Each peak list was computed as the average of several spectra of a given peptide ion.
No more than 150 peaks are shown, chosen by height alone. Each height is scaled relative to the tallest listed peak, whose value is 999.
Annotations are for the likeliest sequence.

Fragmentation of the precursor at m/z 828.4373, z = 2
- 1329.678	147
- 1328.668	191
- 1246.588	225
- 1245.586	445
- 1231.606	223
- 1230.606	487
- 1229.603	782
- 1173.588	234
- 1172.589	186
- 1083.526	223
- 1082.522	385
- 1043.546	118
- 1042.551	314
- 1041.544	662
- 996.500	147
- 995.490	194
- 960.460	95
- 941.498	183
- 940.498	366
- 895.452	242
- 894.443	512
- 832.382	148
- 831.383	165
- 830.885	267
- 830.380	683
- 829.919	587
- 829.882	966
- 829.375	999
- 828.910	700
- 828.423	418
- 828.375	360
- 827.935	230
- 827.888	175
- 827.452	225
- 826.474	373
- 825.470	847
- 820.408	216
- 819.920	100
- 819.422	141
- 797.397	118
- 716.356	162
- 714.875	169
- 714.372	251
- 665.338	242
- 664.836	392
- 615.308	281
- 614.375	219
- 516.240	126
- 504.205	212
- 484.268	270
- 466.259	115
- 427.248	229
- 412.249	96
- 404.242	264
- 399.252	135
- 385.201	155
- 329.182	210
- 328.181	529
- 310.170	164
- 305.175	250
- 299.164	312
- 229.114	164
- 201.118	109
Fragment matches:
mz,ion
305.175,y3
404.242,y4
614.375,y6
825.470,y8
940.498,y9
1041.544,y10
1172.589,y11
1229.603,y12
1328.668,y13
664.836,y13 2+
714.372,y14 2+
229.114,b2
328.181,b3
427.248,b4
484.268,b5
615.308,b6
716.356,b7
310.170,b3-H2O
466.259,b5-H2O
201.118,a2
399.252,a4
819.422,p-H2O 2+
828.423,p 2+
329.182,b3 iso1
665.338,y13 2+ iso1
714.875,y14 2+ iso1
819.920,p-H2O 2+ iso1
826.474,y8 iso1
941.498,y9 iso1
1042.551,y10 iso1
1043.546,y10 iso2
1173.588,y11 iso1
1230.606,y12 iso1
1231.606,y12 iso2
1329.678,y13 iso1
Hits:
- EVVVGMTDPNPIVASK (high, 99%)
Mods: none
Elemental formula: C72H122N18O24S
Cleavages seen: 10 of 15
From protein: Riboflavin biosynthesis protein PYRD, chloroplastic (PYRD, B6TRH4)
Location: 140-155

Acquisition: Organism(s): Zea mays. MS/MS fragmentation: CID.